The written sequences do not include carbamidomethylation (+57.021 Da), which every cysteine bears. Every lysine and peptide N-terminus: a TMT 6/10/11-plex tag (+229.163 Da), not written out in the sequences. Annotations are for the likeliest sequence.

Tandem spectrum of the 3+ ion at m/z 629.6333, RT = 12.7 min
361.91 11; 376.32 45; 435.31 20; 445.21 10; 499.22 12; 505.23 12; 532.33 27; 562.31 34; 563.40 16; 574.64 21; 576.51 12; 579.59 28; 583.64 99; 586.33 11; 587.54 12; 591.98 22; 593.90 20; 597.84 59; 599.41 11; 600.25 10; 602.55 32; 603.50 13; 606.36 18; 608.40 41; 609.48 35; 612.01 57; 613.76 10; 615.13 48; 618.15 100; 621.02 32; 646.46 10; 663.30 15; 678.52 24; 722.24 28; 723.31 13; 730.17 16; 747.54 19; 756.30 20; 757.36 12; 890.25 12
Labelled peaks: b8++ (583.64) | y1 (376.32) | y3 (562.31) | y7++ (579.59) | y4 or y10++ (722.24) | b3 (532.33) | y9++ (678.52) | b11++ (756.30) | y5++ (435.31) | y3 isotope (563.40) | b9++ (663.30) | b6 (890.25) | y6++ (499.22) | y2 (505.23) | y4++ (361.91) | b2 (445.21)
First choice: SQSPTCQM(ox)CGEK 99%
PTMs: oxidation on M8
Monoisotopic mass: 1885.8738 Da
Precursor mass error: +2.3 ppm
Share of listed intensity explained: 39%
Bond coverage: 9 of 11
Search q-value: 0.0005
Protein's organism: Homo sapiens
Precursor neutral mass: 1885.878 Da

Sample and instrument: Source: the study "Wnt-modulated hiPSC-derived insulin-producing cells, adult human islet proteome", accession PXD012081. Source organism: Homo sapiens. Recorded for this sample: run type: fraction series; material: hiPSC-derived pancreatic endocrine cells and adult pancreatic islets (mixed in TMT pool); extract: basic pH reversed-phase peptide fraction. enzyme=trypsin. Data were collected with CID fragmentation on Orbitrap Fusion. Fragment masses are of low resolution, good to about 0.5 m/z.